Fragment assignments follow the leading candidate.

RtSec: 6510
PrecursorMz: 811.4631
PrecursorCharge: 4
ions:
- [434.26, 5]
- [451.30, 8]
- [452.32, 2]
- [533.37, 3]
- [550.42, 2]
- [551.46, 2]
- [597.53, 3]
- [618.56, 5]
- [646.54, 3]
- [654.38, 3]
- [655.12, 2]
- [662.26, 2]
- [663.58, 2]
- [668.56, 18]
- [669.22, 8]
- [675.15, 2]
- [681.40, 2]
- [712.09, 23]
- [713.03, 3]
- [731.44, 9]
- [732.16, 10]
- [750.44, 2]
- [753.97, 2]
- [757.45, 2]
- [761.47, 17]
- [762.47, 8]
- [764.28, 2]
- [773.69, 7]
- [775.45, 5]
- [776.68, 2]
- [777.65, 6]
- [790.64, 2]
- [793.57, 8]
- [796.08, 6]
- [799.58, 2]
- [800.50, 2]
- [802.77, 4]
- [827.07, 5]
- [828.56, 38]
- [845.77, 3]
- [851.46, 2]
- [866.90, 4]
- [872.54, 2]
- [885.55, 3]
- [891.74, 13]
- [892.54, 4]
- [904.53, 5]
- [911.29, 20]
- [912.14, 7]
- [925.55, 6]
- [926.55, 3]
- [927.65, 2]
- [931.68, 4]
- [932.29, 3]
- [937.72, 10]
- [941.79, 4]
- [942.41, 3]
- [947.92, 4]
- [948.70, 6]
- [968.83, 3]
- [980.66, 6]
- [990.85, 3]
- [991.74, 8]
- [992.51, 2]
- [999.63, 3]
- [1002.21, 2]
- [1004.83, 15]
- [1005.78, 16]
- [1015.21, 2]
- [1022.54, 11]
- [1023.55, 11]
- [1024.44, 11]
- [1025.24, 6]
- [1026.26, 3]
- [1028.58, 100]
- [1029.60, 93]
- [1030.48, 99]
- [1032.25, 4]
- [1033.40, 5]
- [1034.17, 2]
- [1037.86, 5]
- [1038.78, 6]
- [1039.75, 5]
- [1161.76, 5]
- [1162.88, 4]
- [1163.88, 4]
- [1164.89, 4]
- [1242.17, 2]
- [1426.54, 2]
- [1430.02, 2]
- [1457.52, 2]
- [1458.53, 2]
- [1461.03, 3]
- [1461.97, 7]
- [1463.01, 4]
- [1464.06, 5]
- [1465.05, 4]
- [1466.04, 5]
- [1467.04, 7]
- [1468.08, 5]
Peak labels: b1 434.26; y1 451.30; y1 M+1 452.32; b2 533.37; b3 646.54; y3 681.40; b7++ 712.09; y10++ 731.44; b4 761.47; b4 M+1 762.47; y11++ 796.08; y4 828.56; y12++ 845.77; b10++ 891.74; y13++ 911.29; y5 925.55; y5 M+1 926.55; b12++ 1004.83; y10 1461.97; y10 M+1 1463.01
Assignment: [+304.2071]-EVLDK[+304.2071]NDMVELLGPRPFTEK[+304.2071]
Confidence in the match: confident
Lower-ranked matches: none found
Mods: a TMTpro tag on the N-terminus, a TMTpro tag on K5 and a TMTpro tag on K20
Chemical formula: C127[13C]21H243N29[15N]6O42S
Intensity explained: 24%
Bond coverage: 13 of 19
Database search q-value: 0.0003
Residues whose order the peaks leave open: K5-D7, G13-R15, T18-E19

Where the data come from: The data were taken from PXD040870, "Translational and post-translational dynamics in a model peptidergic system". Sample source (organism): Rattus norvegicus. Conditions of this sample: strain: Sprague Dawley; material: supraoptic nucleus (neuronal cell bodies); group: treatments mixed within TMT plex: control and 48 h water deprivation; fraction: 13. Enzyme used for proteolysis: trypsin. Recorded with CID fragmentation (instrument: Orbitrap Fusion Lumos). MS2 resolution: low (0.5 m/z tolerance).